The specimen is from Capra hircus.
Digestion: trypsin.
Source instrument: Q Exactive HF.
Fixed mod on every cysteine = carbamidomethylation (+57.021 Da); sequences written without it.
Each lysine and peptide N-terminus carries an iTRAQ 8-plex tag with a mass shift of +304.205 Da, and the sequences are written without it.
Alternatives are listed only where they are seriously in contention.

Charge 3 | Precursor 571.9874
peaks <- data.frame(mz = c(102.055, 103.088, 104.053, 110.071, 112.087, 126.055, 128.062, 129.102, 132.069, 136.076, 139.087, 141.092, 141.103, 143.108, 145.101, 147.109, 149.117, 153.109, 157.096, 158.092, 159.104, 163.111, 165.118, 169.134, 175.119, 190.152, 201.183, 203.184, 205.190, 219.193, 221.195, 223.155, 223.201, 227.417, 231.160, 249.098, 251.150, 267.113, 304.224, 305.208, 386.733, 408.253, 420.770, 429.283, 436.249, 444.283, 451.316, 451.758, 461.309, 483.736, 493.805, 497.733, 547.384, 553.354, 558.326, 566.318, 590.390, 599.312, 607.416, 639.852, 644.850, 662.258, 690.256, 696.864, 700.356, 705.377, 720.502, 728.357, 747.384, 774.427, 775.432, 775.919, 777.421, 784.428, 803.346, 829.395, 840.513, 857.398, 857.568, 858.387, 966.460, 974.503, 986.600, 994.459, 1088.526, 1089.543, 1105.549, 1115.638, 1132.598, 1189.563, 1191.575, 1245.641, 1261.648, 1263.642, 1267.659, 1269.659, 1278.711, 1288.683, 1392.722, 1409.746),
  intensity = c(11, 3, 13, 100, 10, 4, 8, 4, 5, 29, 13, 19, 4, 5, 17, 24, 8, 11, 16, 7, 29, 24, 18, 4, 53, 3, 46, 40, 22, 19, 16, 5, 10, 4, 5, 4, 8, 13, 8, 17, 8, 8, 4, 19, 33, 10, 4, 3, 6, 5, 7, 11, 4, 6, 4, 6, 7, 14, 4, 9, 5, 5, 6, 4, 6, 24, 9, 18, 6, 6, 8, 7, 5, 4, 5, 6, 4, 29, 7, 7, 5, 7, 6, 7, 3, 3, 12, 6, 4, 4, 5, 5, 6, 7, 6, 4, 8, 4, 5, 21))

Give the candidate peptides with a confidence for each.
MYEEHLKR (near certain, 99%)

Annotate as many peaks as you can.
{"102.055": "Imm-E", "104.053": "Imm-M", "110.071": "Imm-H", "112.087": "Imm-R-17", "136.076": "Imm-Y", "158.092": "y1-17", "175.119": "y1", "408.253": "a1", "420.770": "y4-17^2+", "429.283": "y4^2+", "436.249": "b1", "493.805": "y5^2+", "497.733": "b5^2+", "558.326": "y6^2+", "566.318": "prec-17^3+", "590.390": "y2-17", "599.312": "b2", "607.416": "y2", "639.852": "y7^2+", "700.356": "a3", "720.502": "y3", "728.357": "b3", "857.398": "b4", "857.568": "y4", "966.460": "a5", "986.600": "y5", "994.459": "b5", "1089.543": "b6-18", "1115.638": "y6", "1278.711": "y7"}